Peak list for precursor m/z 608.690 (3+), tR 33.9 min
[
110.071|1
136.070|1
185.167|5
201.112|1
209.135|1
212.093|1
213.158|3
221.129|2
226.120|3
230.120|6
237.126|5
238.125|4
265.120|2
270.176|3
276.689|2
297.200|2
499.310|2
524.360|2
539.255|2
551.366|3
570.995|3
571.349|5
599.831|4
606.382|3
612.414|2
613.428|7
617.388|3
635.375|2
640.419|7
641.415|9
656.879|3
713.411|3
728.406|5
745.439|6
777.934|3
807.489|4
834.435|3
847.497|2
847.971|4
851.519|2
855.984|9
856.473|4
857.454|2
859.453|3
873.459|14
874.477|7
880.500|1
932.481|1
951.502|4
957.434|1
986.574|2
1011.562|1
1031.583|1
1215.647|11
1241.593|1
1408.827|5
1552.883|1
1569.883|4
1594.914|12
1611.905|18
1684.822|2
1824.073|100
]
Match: IVGELTGFRPVRPQVR
Assignment confidence: 99%
Calculated monoisotopic mass: 1823.0530 Da
Identified fragments: 185.167 = a2, 213.158 = b2, 270.176 = b3, 499.310 = y4, 570.995 = y15^3, 606.382 = y10^2, 656.879 = y11^2, 713.411 = y12^2, 777.934 = y13^2, 847.497 = y15-NH3^2, 851.519 = y7, 855.984 = y15^2, 856.473 = y15^2 M+1, 1408.827 = y12-NH3, 1594.914 = y14-NH3, 1611.905 = y14

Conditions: Peptides were generated by digestion with trypsin.